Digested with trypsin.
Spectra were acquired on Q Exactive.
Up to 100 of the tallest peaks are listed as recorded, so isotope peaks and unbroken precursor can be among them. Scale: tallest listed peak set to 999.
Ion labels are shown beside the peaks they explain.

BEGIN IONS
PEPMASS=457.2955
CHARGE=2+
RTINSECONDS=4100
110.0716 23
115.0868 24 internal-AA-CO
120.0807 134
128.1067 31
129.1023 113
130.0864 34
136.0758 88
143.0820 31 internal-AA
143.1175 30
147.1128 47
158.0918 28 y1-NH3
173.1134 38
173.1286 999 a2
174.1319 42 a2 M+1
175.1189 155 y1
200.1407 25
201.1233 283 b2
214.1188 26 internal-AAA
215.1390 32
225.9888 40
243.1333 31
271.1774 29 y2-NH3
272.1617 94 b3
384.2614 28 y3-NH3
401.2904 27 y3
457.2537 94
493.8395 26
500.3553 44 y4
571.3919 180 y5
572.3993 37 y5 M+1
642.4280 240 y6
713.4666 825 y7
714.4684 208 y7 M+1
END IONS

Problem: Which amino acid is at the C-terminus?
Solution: Arginine, i.e. R.

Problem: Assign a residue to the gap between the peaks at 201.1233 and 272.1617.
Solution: A gap of 71.0384 fits alanine (A), residue mass 71.0371.

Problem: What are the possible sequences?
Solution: {"SIAAAVLLR": "99%"}

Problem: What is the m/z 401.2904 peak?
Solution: The peak at m/z 401.2904 is assigned to y3, which represents the last 3 residues (LLR), charge 1+.